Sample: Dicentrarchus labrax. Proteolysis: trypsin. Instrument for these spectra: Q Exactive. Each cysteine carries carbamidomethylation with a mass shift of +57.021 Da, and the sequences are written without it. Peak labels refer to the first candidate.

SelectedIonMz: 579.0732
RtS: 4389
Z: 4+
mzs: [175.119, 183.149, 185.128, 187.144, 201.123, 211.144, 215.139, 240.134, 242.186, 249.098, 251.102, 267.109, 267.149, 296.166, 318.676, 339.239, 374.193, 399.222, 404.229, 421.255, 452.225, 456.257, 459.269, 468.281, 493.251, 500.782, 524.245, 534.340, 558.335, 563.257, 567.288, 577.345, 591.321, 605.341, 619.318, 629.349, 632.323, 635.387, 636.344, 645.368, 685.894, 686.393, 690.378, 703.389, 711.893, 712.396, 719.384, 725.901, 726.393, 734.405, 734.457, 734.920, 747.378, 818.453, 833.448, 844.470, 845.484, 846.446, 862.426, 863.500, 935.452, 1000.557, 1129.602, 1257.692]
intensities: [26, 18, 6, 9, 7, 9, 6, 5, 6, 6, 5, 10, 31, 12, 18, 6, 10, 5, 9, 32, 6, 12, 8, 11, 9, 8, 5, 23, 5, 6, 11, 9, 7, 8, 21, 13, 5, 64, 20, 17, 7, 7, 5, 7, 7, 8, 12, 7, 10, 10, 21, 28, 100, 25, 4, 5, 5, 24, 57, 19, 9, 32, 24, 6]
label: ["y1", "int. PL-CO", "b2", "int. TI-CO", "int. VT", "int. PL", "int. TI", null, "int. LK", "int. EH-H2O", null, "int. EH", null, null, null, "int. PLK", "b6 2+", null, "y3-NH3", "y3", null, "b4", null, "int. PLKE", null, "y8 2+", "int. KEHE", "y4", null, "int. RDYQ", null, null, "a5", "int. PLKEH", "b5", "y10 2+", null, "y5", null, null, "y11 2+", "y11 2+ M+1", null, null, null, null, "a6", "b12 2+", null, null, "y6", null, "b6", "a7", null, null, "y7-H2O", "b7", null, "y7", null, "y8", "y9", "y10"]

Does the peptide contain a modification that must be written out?
Modifications to report: none.

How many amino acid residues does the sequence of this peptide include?
19 residues long.

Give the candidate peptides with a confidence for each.
AIRDYQVPLKEHEVTIFVR
Certainty: very high

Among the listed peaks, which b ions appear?
b2, b4, b5, b6, b7 and b12.

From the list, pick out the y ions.
y1, y3, y4, y5, y6, y7, y8, y9, y10 and y11.

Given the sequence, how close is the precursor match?
The expected m/z is 579.0733, making the error -0.2 ppm.